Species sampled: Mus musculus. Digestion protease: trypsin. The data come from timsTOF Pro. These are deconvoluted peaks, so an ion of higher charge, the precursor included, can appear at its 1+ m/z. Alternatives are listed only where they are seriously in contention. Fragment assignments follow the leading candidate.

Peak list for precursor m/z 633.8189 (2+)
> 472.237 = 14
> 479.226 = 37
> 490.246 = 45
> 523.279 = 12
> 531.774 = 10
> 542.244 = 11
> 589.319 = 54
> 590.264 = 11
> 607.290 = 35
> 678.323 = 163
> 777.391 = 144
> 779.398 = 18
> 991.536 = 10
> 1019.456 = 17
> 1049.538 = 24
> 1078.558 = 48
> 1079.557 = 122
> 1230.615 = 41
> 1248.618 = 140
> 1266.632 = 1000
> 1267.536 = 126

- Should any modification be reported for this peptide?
  Yes, specifically hydroxyisobutyrylation on K4 and carbamidomethylation on C10.

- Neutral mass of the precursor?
  M = (m/z − 1.00728) × 2 = 1265.623 Da.

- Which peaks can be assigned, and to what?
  {"b4-H2O+": 472.237, "y4+": 479.226, "b4+": 490.246, "b5+": 589.319, "y5-NH3+": 590.264, "y5+": 607.290, "y6+": 678.323, "y7+": 777.391, "y8+": 991.536, "y9+": 1078.558, "precursor+": 1266.632}

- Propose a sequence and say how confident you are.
  TSSK[hydroxyisobutyryl]VAQATC[Carbamidomethyl]K (confidence 0.90)

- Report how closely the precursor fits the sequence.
  The m/z calculates to 633.8216, so the error is -4.2 ppm.